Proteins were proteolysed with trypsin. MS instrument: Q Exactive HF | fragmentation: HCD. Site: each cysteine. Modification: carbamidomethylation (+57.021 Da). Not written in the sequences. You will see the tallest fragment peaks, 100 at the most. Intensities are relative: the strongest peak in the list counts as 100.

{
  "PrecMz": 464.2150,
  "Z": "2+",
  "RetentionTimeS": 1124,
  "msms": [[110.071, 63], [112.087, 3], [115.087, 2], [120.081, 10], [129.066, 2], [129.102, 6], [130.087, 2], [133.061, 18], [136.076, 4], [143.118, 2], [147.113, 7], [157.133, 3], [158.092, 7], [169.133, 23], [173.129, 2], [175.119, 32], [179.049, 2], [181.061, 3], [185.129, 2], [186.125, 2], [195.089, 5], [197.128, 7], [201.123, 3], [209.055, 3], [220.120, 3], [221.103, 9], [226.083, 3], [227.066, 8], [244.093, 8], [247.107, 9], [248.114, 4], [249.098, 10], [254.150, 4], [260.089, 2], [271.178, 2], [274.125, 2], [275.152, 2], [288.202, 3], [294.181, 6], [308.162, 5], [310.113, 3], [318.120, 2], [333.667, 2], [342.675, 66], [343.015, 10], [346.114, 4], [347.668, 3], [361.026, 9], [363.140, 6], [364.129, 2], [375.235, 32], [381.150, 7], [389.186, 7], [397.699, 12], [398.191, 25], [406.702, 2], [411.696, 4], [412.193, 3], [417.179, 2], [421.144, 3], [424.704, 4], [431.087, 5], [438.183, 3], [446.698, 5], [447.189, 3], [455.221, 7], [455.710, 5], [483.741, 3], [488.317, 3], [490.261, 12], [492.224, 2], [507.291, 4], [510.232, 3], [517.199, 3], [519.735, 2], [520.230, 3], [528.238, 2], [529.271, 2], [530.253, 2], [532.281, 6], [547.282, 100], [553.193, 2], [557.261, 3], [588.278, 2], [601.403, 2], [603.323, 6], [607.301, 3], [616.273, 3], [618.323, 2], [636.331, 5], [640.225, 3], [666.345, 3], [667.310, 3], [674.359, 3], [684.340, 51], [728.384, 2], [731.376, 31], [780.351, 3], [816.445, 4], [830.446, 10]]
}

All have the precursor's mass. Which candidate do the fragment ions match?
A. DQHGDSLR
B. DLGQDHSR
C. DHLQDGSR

Answer: A

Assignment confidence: 0.99
Peak assignments: 110.07: immonium H; 112.09: immonium R-NH3; 158.09: y1-NH3; 173.13: internal SL-CO; 175.12: y1; 195.09: internal HG; 201.12: internal SL; 226.08: b2-H2O; 227.07: b2-NH3; 244.09: b2; 260.09: internal GDS; 271.18: y2-NH3; 288.20: y2; 310.11: internal HGD; 333.67: y6-H2O++; 342.68: y6++; 363.14: b3-H2O; 364.13: b3-NH3; 375.24: y3; 381.15: b3; 397.70: y7-H2O++; 398.19: y7-NH3++; 406.70: y7++; 421.14: b4-NH3; 490.26: y4; 529.27: y5-H2O; 530.25: y5-NH3; 547.28: y5; 553.19: b5; 640.23: b6; 667.31: y6-NH3; 684.34: y6